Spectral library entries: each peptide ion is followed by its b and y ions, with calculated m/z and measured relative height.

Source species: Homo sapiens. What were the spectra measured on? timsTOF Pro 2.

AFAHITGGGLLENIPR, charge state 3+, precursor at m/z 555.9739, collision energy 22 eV
385.2558|999 [y3]
499.2987|565 [y4]
519.7902|884 [b11++]
584.3115|774 [b12++]
628.3413|653 [y5]
697.8750|785 [b14++]
698.3621|604 [b7]
741.4254|680 [y6]
755.3835|66 [b8]
812.4050|917 [b9]
925.4890|560 [b10]

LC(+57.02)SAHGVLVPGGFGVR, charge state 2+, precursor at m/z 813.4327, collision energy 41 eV
478.2773|386 [y4]
535.2987|674 [y5]
569.2501|382 [b5]
626.2715|585 [b6]
689.3729|796 [y7]
725.3399|288 [b7]
788.4413|999 [y8]
838.4240|479 [b8]
901.5254|759 [y9]
937.4924|244 [b9]
1000.5938|503 [y10]
1057.6152|508 [y11]
1194.6742|305 [y12]
1265.7113|268 [y13]

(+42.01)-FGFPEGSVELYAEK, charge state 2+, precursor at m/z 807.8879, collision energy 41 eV
276.1554|433 [y2]
347.1925|999 [y3]
491.2289|76 [b4]
510.2558|678 [y4]
623.3399|663 [y5]
752.3825|526 [y6]
851.4509|476 [y7]
863.3934|307 [b8]
938.4829|350 [y8]
992.4360|303 [b9]
995.5044|458 [y9]
1105.5200|252 [b10]
1124.5470|429 [y10]
1221.5997|685 [y11]
1268.5834|357 [b11]
1368.6682|321 [y12]

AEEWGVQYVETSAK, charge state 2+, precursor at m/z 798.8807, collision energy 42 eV
201.0870|204 [b2]
305.1819|280 [y3]
330.1296|580 [b3]
406.2296|989 [y4]
516.2089|248 [b4]
535.2722|680 [y5]
573.2303|740 [b5]
634.3406|570 [y6]
672.2988|345 [b6]
797.4039|999 [y7]
800.3574|395 [b7]
925.4625|989 [y8]
1024.5310|405 [y9]
1062.4891|301 [b9]
1081.5524|431 [y10]
1267.6317|296 [y11]
1396.6743|222 [y12]

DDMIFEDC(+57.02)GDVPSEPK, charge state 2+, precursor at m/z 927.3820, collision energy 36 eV
244.1656|532 [y2]
362.1017|784 [b3]
373.2082|467 [y3]
460.2402|666 [y4]
475.1857|898 [b4]
557.2930|999 [y5]
622.2542|573 [b5]
656.3614|548 [y6]
751.2967|357 [b6]
771.3883|439 [y7]
828.4098|443 [y8]
866.3237|418 [b7]
988.4404|430 [y9]
1103.4674|349 [y10]
1198.4027|317 [b10]
1232.5100|443 [y11]
1297.4712|370 [b11]
1379.5784|41 [y12]
1610.5985|333 [b14]

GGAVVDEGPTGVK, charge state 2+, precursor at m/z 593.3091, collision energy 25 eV
285.1557|579 [b4]
384.2242|450 [b5]
499.2511|572 [b6]
501.3031|508 [y5]
558.3246|485 [y6]
628.2937|372 [b7]
685.3151|695 [b8]
687.3672|546 [y7]
802.3941|673 [y8]
883.4156|275 [b10]
901.4625|999 [y9]
1000.5309|369 [y10]
1039.5055|359 [b12]

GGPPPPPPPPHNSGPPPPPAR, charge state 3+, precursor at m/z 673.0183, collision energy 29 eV
309.1557|541 [b4]
406.2085|419 [b5]
495.2618|721 [y10++]
634.3671|614 [y6]
660.8440|473 [y13++]
709.3704|107 [y14++]
731.4199|292 [y7]
757.8968|823 [y15++]
788.4413|210 [y8]
806.4232|999 [y16++]
854.9495|931 [y17++]
875.4734|458 [y9]
903.4759|779 [y18++]
1126.5752|239 [y11]
1320.6808|292 [y13]

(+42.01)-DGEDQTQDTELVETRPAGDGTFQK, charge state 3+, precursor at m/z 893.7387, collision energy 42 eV
275.1714|194 [y2]
422.2398|374 [y3]
523.2875|126 [y4]
538.7778|131 [y10++]
580.3090|155 [y5]
587.1943|268 [b5]
589.3016|595 [y11++]
653.8229|999 [y12++]
695.3359|137 [y6]
703.3572|350 [y13++]
752.3574|176 [y7]
759.8992|162 [y14++]
823.3945|253 [y8]
824.4205|122 [y15++]
874.9443|234 [y16++]
880.3845|205 [b15++]
920.4472|266 [y9]
932.4578|305 [y17++]
964.4294|207 [b17++]
992.9402|144 [b18++]
996.4871|345 [y18++]
1032.3752|153 [b9]
1047.0109|399 [y19++]
1050.4536|196 [b19++]
1076.5483|119 [y10]
1111.0402|198 [y20++]
1129.4882|52 [b21++]
1168.5537|649 [y21++]
1177.5961|129 [y11]
1233.0750|102 [y22++]
1261.5857|47 [y23++]
1274.5020|117 [b11]
1306.6385|70 [y12]
1373.5703|145 [b12]
1405.7070|190 [y13]

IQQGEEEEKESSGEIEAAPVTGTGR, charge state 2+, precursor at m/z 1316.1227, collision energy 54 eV
491.2572|540 [y5]
687.3784|306 [y7]
758.4155|639 [y8]
1200.5378|612 [b10]
1560.7500|999 [y16]

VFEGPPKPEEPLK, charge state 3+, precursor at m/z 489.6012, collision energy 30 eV
357.2496|285 [y3]
420.7449|999 [y7++]
486.2922|697 [y4]
530.2609|679 [b5]
555.7769|639 [b10++]
615.3348|537 [y5]
712.3876|451 [y6]
840.4825|468 [y7]
937.5353|348 [y8]
1220.6521|268 [y11]